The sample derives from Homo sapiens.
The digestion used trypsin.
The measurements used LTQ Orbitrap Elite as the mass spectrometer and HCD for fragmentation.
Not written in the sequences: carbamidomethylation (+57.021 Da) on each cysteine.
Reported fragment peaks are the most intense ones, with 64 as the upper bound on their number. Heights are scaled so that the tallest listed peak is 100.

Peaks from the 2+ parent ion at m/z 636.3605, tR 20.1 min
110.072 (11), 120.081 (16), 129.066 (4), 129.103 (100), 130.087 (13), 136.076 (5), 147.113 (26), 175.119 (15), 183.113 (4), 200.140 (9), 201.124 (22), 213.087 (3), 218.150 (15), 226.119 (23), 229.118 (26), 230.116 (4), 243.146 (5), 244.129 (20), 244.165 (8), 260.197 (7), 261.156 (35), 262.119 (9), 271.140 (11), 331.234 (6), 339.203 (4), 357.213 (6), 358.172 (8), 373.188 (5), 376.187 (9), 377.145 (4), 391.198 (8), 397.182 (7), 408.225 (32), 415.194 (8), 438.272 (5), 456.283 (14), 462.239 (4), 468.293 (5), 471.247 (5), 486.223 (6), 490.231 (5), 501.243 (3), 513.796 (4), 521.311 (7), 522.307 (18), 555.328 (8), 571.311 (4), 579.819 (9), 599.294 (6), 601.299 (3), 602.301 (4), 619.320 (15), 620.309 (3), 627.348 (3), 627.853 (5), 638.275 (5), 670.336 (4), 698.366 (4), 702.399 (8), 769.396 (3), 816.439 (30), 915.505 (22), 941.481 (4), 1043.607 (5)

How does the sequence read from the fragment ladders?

At charge 2+, a precursor m/z of 636.3605 gives a neutral mass of 1270.706 Da.

y ladder as read from the C-terminus, with water plus a proton (19.018) as the base:
y1 147.113: +128.095 = K
y2 218.150: +71.037 = A
y3 331.234: +113.084 = L/I
y4 468.293: +137.059 = H
y5 555.328: +87.035 = S
y6 702.399: +147.071 = F
y7 816.439: +114.040 = N
y8 915.505: +99.066 = V
y9 1043.607: +128.102 = K
Gap from the last y ion to MH+: 228.11 = a gap, perhaps D + L/I, or E + V, or M + P

b ions read from the N-terminal end; the starting point is a proton (1.007):
b2 229.118: +228.111 = a gap, perhaps D + L/I, or E + V, or M + P
b3 357.213: +128.095 = K
b4 456.283: +99.070 = V
b 941.481: +485.198 = an open gap
Subtracting water and the last b ion from MH+: 312.22 = perhaps R + R

So far the sequence reads {228.111}KVNFSHLAK, with masses in place of the unread parts. Leu and Ile weigh the same, so both are written L.

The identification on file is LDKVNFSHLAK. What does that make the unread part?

228.111: LD, 228.111 by calculation
Total: 1270.703 Da calculated, 1270.706 Da from the precursor.

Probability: 0.99
Identified fragments:
- 129.103: y1-H2O
- 816.439: y7
- 147.113: y1
- 229.118: b2
- 915.505: y8
- 201.124: a2
- 244.129: internal DK
- 522.307: y9 2+
- 120.081: Imm-F
- 218.150: y2
- 456.283: b4
- 130.087: y1-NH3
- 110.072: Imm-H
- 200.140: y2-H2O
- 579.819: y10 2+
- 262.119: internal NF
- 702.399: y6
- 555.328: y5
- 357.213: b3
- 331.234: y3
- 1043.607: y9
- 468.293: y4
- 438.272: b4-H2O
- 471.247: b8 2+
- 627.853: precursor-NH3 2+
- 462.239: b8-H2O 2+
- 339.203: b3-H2O
- 513.796: y9-NH3 2+
- 571.311: y10-NH3 2+
- 941.481: b8
- 627.348: precursor-H2O 2+